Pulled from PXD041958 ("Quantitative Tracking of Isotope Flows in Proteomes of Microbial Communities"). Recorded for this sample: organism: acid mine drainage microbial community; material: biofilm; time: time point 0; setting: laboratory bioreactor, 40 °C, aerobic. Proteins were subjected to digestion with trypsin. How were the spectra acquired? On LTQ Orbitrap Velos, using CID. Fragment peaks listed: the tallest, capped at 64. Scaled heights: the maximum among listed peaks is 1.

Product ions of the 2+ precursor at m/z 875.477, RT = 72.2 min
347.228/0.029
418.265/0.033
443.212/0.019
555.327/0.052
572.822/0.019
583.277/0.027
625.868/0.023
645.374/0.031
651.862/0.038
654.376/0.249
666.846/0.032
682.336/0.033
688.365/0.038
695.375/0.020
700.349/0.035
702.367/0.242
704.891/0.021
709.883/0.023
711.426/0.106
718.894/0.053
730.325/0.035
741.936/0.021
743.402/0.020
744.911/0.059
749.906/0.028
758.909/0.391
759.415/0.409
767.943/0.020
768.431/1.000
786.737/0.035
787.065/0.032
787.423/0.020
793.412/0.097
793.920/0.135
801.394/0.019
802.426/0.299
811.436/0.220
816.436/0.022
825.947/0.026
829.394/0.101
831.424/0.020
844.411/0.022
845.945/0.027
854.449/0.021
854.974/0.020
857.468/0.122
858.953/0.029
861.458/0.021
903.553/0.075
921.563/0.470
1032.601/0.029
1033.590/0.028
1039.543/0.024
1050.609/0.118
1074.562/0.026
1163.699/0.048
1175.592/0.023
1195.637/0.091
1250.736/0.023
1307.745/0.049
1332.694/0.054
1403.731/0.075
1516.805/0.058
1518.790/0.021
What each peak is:
347.228  y3
418.265  y4
443.212  b4
555.327  y5
625.868  y11(2+)
645.374  y12-H2O(2+)
654.376  y12(2+)
666.846  b12(2+)
682.336  b7-H2O
700.349  b7
702.367  b13(2+)
709.883  y13-H2O(2+)
711.426  y6
718.894  y13(2+)
749.906  b14-H2O(2+)
758.909  b14(2+)
759.415  y14-H2O(2+)
768.431  y14(2+)
793.412  b15-H2O(2+)
793.920  b15-NH3(2+)
801.394  a8
802.426  b15(2+)
825.947  y15(2+)
829.394  b8
903.553  y8-H2O
921.563  y8
1032.601  y9-H2O
1033.590  y9-NH3
1039.543  b10
1050.609  y9
1163.699  y10
1195.637  b11
1250.736  y11
1307.745  y12
1332.694  b12
1403.731  b13
1516.805  b14
Peptide call: VDVQ(deam)GSLEPIRHALSK
Estimated probability: 99%
Mods: deamidation on Q4; Formula: C76H128N22O25; Calculated mass: 1748.9421 Da; Bond coverage: 14 of 15; Precursor neutral mass: 1748.939 Da